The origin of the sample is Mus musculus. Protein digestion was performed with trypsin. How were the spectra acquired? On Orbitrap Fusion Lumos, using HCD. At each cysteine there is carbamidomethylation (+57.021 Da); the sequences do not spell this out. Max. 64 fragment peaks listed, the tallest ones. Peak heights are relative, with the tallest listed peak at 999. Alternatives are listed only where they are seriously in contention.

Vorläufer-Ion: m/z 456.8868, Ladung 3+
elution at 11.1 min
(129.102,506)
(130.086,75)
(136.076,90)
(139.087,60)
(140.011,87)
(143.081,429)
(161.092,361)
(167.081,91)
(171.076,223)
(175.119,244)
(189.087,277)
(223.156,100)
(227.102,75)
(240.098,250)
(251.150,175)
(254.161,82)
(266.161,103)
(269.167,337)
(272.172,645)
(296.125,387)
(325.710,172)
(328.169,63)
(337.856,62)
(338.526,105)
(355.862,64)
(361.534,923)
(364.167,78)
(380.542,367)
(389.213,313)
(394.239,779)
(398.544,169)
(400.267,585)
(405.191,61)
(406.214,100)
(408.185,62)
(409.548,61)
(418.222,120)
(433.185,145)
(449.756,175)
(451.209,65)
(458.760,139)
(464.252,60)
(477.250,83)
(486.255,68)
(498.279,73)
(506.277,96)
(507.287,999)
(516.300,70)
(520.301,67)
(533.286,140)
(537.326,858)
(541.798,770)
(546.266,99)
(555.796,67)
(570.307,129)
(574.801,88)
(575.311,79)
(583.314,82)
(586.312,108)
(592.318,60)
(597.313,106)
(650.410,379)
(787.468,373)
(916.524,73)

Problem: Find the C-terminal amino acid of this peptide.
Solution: Arginine [R].

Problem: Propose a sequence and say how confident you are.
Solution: STS(ph)PEHLHKPR
Match confidence: 99%

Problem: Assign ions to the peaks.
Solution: [(175.12, "y1"), (272.17, "y2"), (400.27, "y3"), (537.33, "y4"), (269.17, "y4++"), (650.41, "y5"), (325.71, "y5++"), (787.47, "y6"), (394.24, "y6++"), (458.76, "y7++"), (507.29, "y8++"), (338.53, "y8+++"), (189.09, "b2"), (254.16, "y2-H2O"), (520.30, "y4-NH3"), (449.76, "y7-H2O++"), (498.28, "y8-H2O++"), (541.80, "y9-H3PO4++"), (592.32, "y10-H3PO4++"), (171.08, "b2-H2O"), (161.09, "a2"), (451.21, "precursor-NH3+++"), (223.16, "internal HL-CO"), (227.10, "internal PE"), (251.15, "internal HL"), (266.16, "internal HK"), (477.25, "internal PEHL")]